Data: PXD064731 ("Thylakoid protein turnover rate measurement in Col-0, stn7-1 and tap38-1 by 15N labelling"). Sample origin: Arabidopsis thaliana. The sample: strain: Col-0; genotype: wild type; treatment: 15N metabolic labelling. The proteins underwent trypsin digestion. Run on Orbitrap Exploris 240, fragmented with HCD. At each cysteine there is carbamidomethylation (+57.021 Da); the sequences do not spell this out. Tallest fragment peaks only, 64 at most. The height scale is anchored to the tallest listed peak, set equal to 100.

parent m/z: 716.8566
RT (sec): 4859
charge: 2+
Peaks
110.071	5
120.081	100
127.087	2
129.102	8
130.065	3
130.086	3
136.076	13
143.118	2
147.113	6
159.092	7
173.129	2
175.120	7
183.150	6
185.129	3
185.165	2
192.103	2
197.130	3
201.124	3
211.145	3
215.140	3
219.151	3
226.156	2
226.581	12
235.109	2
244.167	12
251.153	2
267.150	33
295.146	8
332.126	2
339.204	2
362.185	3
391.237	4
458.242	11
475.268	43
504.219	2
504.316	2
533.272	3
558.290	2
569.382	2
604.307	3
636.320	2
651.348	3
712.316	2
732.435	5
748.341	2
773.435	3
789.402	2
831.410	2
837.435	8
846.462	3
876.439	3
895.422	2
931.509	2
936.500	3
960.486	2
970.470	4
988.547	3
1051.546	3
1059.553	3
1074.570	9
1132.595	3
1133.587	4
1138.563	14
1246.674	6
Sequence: FFSDVWM[Oxidation]LFPK, 0.99
Elemental formula: C72H97N13O16S; Error: +6.2 ppm; Share of listed intensity explained: 53%; Observed mass: 1431.699 Da; Residues the ladder does not order: none
Fragment ions: y1 147.113, y2 244.167, y3 391.237, y4 504.316, y5 651.348, y6 837.435, y7 936.500, y8 1051.546, y9 1138.563, b2 295.146, y1-H2O 129.102, y1-NH3 130.086, y2-H2O 226.156, y6-CH4SO 773.435, y9-CH4SO 1074.570, a2 267.150, int(FS) 235.109, Imm-F 120.081, Imm-W 159.092